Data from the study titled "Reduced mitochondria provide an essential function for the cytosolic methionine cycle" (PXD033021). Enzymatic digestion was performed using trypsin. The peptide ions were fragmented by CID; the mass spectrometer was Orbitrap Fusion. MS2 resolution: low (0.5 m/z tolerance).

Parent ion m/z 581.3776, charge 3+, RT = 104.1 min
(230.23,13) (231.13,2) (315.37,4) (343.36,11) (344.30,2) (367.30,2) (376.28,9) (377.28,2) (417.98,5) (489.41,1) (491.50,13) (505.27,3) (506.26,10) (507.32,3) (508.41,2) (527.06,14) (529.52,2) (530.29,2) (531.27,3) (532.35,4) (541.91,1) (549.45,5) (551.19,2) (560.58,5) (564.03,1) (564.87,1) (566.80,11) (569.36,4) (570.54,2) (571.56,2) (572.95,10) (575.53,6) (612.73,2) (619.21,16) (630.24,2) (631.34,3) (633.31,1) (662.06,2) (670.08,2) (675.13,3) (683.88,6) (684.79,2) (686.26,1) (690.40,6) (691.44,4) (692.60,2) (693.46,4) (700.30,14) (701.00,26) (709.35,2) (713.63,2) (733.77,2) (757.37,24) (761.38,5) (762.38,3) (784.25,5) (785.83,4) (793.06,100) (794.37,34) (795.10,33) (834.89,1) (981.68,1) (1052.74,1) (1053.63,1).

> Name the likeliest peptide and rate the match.
(tmt)-LYAIAFTK(tmt)K(tmt) (prob. 99%)

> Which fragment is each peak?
{"y1": 376.28, "y4²⁺": 491.50, "y5²⁺": 527.06, "y7²⁺": 619.21, "y8²⁺": 700.30, "b1": 343.36, "b2": 506.26, "b4": 690.40, "b5": 761.38, "b7²⁺": 505.27, "b8²⁺": 683.88, "y1 isotope": 377.28, "b2 isotope": 507.32, "b5 isotope": 762.38}

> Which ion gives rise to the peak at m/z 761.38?
The peak at m/z 761.38 belongs to b5, i.e. the first 5 residues (LYAIA), charge 1+.